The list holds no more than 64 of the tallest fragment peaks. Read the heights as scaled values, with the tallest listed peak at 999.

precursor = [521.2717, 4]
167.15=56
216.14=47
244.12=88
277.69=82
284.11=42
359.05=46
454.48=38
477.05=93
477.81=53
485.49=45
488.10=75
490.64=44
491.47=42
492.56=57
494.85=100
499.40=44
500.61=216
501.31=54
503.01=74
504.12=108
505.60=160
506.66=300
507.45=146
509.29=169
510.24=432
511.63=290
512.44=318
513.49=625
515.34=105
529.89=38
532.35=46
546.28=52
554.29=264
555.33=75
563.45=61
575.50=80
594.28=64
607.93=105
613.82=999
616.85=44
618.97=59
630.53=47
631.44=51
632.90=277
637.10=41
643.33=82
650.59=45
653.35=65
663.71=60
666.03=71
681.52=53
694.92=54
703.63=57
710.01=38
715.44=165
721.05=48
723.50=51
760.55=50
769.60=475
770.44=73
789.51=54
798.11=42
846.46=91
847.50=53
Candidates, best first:
#1 (cam)-GEDSVPDTVHHVVVPVNPK [toss-up, 40%]
#2 GE(cam)DSVPDTVHHVVVPVNPK [long shot, 10%]
#3 GED(cam)SVPDTVHHVVVPVNPK [long shot, 10%]
#4 GEDSVPD(cam)TVHHVVVPVNPK [long shot, 5%]
#5 other [long shot, 35%]
Positional isomers that this scan does not fully resolve.
Fragment matches (first sequence):
m/z 554.29: y5
m/z 277.69: y5++
m/z 653.35: y6
m/z 494.85: y9++
m/z 563.45: y10++
m/z 721.05: y13++
m/z 769.60: y14++
m/z 513.49: y14+++
m/z 359.05: b3
m/z 715.44: b13++
m/z 510.24: b14+++
m/z 216.14: a2
m/z 244.12: y2 or b2
m/z 613.82: y17+++ or b17+++
m/z 555.33: y5 isotope

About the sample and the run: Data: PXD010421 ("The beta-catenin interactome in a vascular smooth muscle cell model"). Source species: Rattus norvegicus. Sample conditions: strain: A10 (ATCC CRL-1476); material: aortic vascular smooth muscle cells; medium: high glucose DMEM with 10% fetal bovine serum; treatment: rabbit serum control pull-down; extract: immunoprecipitate eluate. Cleaved with trypsin. The spectra come from LTQ Orbitrap Elite, and fragmentation was by CID. Fragment masses are of low resolution, good to about 0.5 m/z.